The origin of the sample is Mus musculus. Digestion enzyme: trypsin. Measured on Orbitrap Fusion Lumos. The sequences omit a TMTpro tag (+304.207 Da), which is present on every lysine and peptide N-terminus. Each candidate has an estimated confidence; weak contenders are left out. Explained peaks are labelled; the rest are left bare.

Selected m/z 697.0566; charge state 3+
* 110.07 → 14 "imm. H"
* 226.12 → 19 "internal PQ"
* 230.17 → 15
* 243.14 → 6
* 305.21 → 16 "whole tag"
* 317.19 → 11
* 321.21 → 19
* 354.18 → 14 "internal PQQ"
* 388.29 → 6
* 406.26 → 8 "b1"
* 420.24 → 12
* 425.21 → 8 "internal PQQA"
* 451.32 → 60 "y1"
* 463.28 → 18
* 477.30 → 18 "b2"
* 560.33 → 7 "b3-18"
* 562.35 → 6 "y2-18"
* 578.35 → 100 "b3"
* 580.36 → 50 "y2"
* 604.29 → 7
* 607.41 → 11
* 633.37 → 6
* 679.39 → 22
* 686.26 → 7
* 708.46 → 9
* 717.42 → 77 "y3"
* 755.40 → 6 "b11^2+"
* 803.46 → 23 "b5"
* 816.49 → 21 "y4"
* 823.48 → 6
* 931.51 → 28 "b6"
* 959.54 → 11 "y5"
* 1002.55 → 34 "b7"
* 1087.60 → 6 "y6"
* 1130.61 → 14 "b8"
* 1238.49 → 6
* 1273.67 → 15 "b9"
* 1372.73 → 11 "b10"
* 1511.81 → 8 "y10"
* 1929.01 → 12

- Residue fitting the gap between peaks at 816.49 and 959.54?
  They sit 143.05 apart, and that matches glutamate (E) with methylation (residue mass 143.06).

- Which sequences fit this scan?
  TATPQQAQE(me)VHEK (confidence 0.90)

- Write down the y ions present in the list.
  y1, y2, y3, y4, y5, y6 and y10.

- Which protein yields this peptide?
  Triosephosphate isomerase (Tpi1, P17751), residues 176 to 188.